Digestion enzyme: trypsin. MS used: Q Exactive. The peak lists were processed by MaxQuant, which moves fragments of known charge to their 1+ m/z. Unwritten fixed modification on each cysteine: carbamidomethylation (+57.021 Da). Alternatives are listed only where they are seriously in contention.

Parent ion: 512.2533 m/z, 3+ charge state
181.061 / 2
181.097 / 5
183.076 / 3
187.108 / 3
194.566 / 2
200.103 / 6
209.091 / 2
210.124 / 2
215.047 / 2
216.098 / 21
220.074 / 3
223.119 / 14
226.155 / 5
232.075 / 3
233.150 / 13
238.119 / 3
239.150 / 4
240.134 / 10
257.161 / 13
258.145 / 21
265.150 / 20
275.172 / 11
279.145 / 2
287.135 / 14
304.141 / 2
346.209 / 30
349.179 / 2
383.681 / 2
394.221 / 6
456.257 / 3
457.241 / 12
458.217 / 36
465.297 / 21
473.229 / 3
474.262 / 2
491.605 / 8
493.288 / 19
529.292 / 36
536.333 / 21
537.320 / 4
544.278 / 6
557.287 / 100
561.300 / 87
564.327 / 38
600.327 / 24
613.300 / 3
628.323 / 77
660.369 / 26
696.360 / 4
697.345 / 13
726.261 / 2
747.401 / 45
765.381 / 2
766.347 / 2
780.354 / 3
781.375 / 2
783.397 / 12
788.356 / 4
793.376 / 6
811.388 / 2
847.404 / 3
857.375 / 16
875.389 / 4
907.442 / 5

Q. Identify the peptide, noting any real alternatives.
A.
1. M(ox)RPGVACSVSQAQK - 99%

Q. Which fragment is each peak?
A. {"y2": 275.172, "y3": 346.209, "y5": 561.300, "y6": 660.369, "y7": 747.401, "b2": 304.141, "b4": 458.217, "b5": 557.287, "b5(2+)": 279.145, "b6": 628.323, "b7": 788.356, "b8": 875.389, "y2-H2O": 257.161, "y2-NH3": 258.145, "y4-H2O": 456.257, "y4-NH3": 457.241, "y5-NH3": 544.278, "b4-CH4SO": 394.221, "b5-CH4SO": 493.288, "b6-CH4SO": 564.327, "b8-CH4SO": 811.388, "b8-H2O": 857.375, "a5": 529.292, "a6": 600.327, "internal SV": 187.108, "internal QA": 200.103, "internal SQ": 216.098, "internal AC": 232.075, "internal SQA": 287.135}

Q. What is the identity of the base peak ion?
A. m/z 557.287 represents b5, namely the first 5 residues (MRPGV), charge 1+.

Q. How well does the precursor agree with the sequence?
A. Theoretical m/z = 512.2537, thus error = -0.7 ppm.

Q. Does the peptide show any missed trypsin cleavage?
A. No missed sites.